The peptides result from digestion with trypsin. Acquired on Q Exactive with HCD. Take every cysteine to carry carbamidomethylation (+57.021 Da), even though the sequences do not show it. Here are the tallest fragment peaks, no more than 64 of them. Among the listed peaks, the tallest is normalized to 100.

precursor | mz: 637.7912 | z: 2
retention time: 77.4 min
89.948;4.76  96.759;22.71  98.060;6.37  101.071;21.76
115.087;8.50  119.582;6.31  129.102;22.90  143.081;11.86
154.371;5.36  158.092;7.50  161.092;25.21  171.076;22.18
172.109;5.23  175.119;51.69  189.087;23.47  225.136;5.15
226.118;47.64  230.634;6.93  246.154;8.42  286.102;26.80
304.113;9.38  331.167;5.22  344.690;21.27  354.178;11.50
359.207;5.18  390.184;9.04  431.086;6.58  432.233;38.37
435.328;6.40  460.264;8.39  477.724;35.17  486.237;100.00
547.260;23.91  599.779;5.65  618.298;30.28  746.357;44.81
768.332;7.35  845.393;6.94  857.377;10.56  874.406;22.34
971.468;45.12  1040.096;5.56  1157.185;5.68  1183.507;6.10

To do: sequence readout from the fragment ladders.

A neutral mass of 1273.568 Da follows from the precursor at m/z 637.7912 with charge 2+.

y ions read from the C-terminal end; the starting point is water plus a proton (19.018):
y1 175.119: +156.101 = R
y2 246.154: +71.035 = A
y3 432.233: +186.079 = W
y4 547.260: +115.027 = D
y5 618.298: +71.038 = A
y6 746.357: +128.059 = Q
y8 971.468: +225.111 = tentatively P + Q, order unknown
The whole peptide (MH+) lies 303.11 above the last y ion, matching a gap, not read here

For the b series, read from the N-terminus and start from a proton (1.007):
b2 189.087: +188.080 = tentatively G + M, or S + T, order unknown
b3 304.113: +115.026 = D

Partial sequence: [188.080 Da]D[225.111 Da]QADWAR.

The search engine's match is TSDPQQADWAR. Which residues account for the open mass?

Gap 188.080 -> TS (188.080)
Gap 225.111 -> PQ (225.111)
Peptide mass: 1273.569 Da (calculated).

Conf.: high, 99%
Annotated peaks: y1 175.119, y2 246.154, y3 432.233, y4 547.260, y5 618.298, y6 746.357, y8 971.468, y8++ 486.237, b2 189.087, b3 304.113, y1-NH3 158.092, y8-NH3++ 477.724, b2-H2O 171.076, b3-H2O 286.102, a2 161.092, internal PQ 226.118, internal PQQ 354.178, immonium Q 101.071